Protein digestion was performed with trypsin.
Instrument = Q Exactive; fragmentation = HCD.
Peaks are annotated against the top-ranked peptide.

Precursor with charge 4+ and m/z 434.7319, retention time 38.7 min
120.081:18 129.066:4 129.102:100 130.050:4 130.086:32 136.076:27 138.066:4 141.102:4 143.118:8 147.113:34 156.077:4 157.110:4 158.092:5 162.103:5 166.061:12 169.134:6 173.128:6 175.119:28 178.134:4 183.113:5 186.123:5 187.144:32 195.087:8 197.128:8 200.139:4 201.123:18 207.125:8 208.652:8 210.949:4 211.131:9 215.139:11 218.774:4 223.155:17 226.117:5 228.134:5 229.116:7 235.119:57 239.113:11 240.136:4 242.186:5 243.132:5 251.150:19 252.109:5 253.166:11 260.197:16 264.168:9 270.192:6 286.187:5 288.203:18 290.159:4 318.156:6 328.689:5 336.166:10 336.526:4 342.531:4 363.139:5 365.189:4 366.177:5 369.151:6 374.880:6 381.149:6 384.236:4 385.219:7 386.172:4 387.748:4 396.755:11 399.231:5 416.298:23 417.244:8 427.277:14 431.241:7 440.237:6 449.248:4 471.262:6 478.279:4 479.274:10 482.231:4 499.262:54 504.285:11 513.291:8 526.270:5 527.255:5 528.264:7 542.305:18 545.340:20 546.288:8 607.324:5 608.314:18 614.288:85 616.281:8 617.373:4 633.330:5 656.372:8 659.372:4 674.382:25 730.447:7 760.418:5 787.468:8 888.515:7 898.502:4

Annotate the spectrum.
y1-H2O: 129.10
y1-NH3: 130.09
y1: 147.11
y3-NH3^2: 200.14
a2: 201.12
y3^2: 208.65
b2: 229.12
y4-H2O^2: 264.17
y2-NH3: 286.19
internal PHT-H2O: 318.16
y5-H2O^2: 328.69
internal PHT: 336.17
y8^3: 342.53
y9^3: 374.88
internal LRN: 384.24
b3: 385.22
y3: 416.30
internal PHTI: 449.25
b4-NH3: 482.23
b4: 499.26
y8-H2O^2: 504.29
y8^2: 513.29
y4: 545.34
b5: 614.29
y5-H2O: 656.37
y5: 674.38
y6: 787.47
y7: 888.52

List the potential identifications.
1. DLRNDPHTIEELRK (prob. 99%)

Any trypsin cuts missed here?
The count is 2, after R3 and R13.